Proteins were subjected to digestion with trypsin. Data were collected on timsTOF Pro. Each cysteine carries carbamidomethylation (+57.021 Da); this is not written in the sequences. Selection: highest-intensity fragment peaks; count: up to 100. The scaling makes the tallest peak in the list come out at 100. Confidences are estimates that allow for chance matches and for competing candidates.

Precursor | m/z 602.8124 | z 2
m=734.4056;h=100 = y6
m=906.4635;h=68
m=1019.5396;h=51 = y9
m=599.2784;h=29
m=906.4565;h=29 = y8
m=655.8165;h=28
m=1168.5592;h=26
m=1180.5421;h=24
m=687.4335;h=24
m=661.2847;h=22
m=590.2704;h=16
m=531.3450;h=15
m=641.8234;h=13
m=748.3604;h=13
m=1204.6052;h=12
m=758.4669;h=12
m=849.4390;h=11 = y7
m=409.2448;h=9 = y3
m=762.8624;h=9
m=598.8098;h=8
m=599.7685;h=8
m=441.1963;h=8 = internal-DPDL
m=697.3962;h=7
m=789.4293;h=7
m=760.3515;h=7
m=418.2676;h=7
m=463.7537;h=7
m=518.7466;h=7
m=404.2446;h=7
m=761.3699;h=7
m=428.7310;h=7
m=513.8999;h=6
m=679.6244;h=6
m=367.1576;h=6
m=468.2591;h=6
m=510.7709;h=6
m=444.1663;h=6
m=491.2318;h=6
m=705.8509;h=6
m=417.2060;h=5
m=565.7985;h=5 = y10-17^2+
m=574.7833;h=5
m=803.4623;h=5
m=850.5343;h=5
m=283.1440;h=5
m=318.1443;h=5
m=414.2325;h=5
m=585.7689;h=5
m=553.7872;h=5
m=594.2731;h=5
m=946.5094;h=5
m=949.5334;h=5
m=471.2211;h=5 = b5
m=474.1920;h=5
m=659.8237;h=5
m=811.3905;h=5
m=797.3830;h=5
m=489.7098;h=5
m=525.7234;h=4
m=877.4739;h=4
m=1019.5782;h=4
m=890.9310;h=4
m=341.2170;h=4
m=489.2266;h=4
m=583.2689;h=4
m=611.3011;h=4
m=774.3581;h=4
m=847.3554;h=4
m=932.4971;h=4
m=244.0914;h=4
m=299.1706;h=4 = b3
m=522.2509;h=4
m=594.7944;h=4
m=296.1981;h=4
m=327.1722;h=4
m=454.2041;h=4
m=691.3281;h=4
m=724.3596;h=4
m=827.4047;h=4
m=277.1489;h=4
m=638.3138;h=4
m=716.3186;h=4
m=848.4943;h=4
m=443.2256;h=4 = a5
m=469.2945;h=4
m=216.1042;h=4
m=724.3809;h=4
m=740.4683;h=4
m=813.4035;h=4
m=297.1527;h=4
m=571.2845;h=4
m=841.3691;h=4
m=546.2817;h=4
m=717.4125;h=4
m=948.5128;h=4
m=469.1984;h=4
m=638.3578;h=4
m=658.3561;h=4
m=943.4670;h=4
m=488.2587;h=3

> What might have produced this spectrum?
GQLGDPDLYVK
Conf.: secure

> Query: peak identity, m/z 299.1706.
m/z: 299.1706 | Ion: b3 | Description: the first 3 residues (GQL), charge 1+

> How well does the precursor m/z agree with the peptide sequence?
From the calculated m/z, 602.8141, an error of -2.7 ppm follows.